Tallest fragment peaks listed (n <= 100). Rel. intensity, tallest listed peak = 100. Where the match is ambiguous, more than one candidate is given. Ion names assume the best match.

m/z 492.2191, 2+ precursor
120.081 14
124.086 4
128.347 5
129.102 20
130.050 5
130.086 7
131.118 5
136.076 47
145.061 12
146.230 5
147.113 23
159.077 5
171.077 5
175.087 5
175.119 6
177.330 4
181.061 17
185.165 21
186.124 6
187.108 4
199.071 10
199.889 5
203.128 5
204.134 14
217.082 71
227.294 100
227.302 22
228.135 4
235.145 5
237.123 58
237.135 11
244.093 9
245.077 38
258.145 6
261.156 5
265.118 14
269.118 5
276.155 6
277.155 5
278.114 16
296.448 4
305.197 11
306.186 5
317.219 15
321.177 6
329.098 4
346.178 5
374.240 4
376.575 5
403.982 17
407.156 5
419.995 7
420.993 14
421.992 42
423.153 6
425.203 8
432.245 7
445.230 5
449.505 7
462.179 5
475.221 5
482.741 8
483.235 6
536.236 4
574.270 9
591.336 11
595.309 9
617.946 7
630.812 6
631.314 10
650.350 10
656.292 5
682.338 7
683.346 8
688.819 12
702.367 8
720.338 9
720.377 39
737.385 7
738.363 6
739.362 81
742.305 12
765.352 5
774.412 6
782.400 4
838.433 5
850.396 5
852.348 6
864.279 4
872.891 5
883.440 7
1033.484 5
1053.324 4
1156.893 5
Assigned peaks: {"147.113": "y1 +K", "204.134": "y2 +G", "317.219": "y3 +L", "432.245": "y4 +D", "595.309": "y5 +Y", "682.338": "y6 +S", "739.362": "y7 +G", "245.077": "b2 +DE", "129.102": "y1-H2O", "130.086": "y1-NH3", "186.124": "y2-H2O", "187.108": "y2-NH3", "850.396": "y8-H2O", "217.082": "a2", "423.153": "internal-GSYD", "136.076": "imm(Y)"}
Proposed peptide: DEGSYDLGK (very high, 99%)
Monoisotopic mass: 982.4244 Da
Precursor mass error: -0.7 ppm
Share of listed intensity explained: 31%
Backbone bonds with an ion: 7 of 8
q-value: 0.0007
Neutral mass: 982.424 Da
Residues whose order the peaks leave open: D1-E2
Probable co-eluting peptide: SGTSEFLNK (2+), giving b2 145.061, y2 261.156, y3 374.240, y5 650.350, y6 737.385, y7 838.433

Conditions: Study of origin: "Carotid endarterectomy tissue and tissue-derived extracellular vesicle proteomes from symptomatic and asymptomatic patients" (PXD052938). The sample comes from Homo sapiens. Digestion of the proteins employed trypsin. MS2 spectra: HCD, acquired on Orbitrap Exploris 480.